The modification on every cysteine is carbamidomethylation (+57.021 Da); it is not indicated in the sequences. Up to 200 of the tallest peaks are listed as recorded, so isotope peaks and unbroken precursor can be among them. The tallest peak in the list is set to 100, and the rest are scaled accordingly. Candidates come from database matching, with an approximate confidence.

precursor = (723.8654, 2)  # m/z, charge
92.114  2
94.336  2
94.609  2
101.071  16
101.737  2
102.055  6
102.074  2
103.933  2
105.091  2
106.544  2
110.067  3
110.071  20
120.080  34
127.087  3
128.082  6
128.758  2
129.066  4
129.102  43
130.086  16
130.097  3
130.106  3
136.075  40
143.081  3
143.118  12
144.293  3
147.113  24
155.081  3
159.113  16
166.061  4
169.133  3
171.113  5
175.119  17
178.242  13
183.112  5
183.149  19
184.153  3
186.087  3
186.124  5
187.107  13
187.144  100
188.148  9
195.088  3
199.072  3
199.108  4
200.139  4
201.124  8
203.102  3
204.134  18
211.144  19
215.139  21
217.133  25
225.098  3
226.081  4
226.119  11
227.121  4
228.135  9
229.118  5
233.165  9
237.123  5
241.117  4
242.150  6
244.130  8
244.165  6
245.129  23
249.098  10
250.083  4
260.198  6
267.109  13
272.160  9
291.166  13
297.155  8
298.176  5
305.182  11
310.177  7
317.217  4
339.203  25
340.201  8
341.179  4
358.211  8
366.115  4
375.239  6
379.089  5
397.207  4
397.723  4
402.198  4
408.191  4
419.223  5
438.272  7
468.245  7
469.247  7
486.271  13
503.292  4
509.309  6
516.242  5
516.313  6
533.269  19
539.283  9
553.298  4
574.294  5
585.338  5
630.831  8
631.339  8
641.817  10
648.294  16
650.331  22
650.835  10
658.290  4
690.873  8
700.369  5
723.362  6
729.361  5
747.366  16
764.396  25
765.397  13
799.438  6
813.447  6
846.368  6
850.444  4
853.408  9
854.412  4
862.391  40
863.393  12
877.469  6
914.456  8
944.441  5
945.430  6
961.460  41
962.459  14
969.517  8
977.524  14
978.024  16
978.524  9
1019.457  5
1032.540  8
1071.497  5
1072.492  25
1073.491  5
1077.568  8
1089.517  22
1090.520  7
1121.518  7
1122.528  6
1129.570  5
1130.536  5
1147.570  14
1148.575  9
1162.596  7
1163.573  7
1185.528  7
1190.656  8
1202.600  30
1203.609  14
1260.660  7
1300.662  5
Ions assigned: 147.11 y1, 204.13 y2, 291.17 y3, 419.22 y4, 533.27 y5, 648.29 y6, 747.37 y7, 862.39 y8, 961.46 y9, 1089.52 y10, 1202.60 y11, 650.33 y12++, 245.13 b2, 358.21 b3, 486.27 b4, 585.34 b5, 700.37 b6, 799.44 b7, 914.46 b8, 129.10 y1-H2O, 130.09 y1-NH3, 186.12 y2-H2O, 187.11 y2-NH3, 402.20 y4-NH3, 516.24 y5-NH3, 729.36 y7-H2O, 944.44 y9-NH3, 1071.50 y10-H2O, 1072.49 y10-NH3, 641.82 y12-NH3++, 340.20 b3-H2O, 469.25 b4-NH3, 217.13 a2, 339.20 PLQ internal, 438.27 PLQV internal, 553.30 PLQVD internal, 101.07 imm. Q, 120.08 imm. F, 102.07 imm. Q M+1, 130.11 y1-H2O M+1, 650.84 y12++ M+1, 863.39 y8 M+1, 962.46 y9 M+1, 1073.49 y10-NH3 M+1, 1090.52 y10 M+1, 1203.61 y11 M+1
Proposed sequence: FPLQVDVDNQSGK 99%
Formula: C63H99N17O22
Bonds covered: 12 of 12
Order taken from the database: none
Probable co-eluting peptide: SVLDDATNKWGIK, charge 2, m/z 723.88; its peaks: 260.20 y2, 317.22 y3, 1147.57 y10, 1260.66 y11, 1300.66 b12

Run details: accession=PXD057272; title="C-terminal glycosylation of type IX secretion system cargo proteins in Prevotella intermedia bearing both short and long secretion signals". Biological source: Prevotella intermedia ATCC 25611 = DSM 20706. enzyme=trypsin. Analysis was carried out on Orbitrap Fusion Lumos.